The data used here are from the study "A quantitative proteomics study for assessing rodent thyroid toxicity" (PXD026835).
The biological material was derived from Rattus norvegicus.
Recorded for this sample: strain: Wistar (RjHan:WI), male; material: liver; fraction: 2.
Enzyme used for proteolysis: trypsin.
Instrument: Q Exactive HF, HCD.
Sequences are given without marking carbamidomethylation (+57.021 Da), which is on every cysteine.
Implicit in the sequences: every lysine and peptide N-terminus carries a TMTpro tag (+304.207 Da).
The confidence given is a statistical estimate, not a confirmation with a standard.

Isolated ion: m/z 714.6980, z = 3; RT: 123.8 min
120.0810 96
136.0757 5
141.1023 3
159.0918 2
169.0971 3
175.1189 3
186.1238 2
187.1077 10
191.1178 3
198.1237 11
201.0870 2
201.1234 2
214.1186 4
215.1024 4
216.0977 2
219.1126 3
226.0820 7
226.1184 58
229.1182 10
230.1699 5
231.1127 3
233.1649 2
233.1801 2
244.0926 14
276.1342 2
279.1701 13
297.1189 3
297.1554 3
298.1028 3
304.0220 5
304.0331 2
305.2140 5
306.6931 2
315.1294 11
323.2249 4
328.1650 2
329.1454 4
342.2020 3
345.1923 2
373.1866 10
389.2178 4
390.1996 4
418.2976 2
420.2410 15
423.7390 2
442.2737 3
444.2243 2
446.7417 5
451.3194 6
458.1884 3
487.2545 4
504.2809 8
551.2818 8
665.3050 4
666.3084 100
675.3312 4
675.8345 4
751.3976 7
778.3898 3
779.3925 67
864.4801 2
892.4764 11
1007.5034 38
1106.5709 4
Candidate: DMDLIDVNEAFAPQFL, 99%
Modified residues: only the fixed ones
Explained intensity: 88%
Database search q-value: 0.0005
Source protein: 3-ketoacyl-CoA thiolase, mitochondrial (Acaa2, P13437)
Position in protein: 313-328
Taxon: Rattus norvegicus
Measured neutral mass: 2141.072 Da
Matched peaks: [(279.1701, "y2+"), (504.2809, "y4+"), (420.2410, "b1+"), (551.2818, "b2+"), (666.3084, "b3+"), (779.3925, "b4+"), (892.4764, "b5+"), (1007.5034, "b6+"), (1106.5709, "b7+"), (389.2178, "y3-H2O+"), (390.1996, "y3-NH3+"), (487.2545, "y4-NH3+"), (751.3976, "a4+"), (864.4801, "a5+"), (141.1023, "AP-CO internal"), (169.0971, "AP internal"), (186.1238, "VN-CO internal"), (187.1077, "DV-CO internal"), (191.1178, "AF-CO internal"), (198.1237, "PQ-CO internal"), (201.0870, "EA internal"), (201.1234, "DL-CO internal"), (214.1186, "VN internal"), (215.1024, "DV internal"), (216.0977, "NE-CO internal"), (219.1126, "AF internal"), (226.0820, "NE-H2O internal"), (226.1184, "PQ internal"), (229.1182, "DL internal"), (244.0926, "NE internal"), (276.1342, "QF internal"), (297.1189, "NEA-H2O internal"), (297.1554, "APQ internal"), (315.1294, "NEA internal"), (329.1454, "DVN internal"), (342.2020, "DLI internal"), (373.1866, "PQF internal"), (444.2243, "FAPQ internal"), (458.1884, "DVNE internal"), (120.0810, "Imm-F"), (305.2140, "cleaved tag")]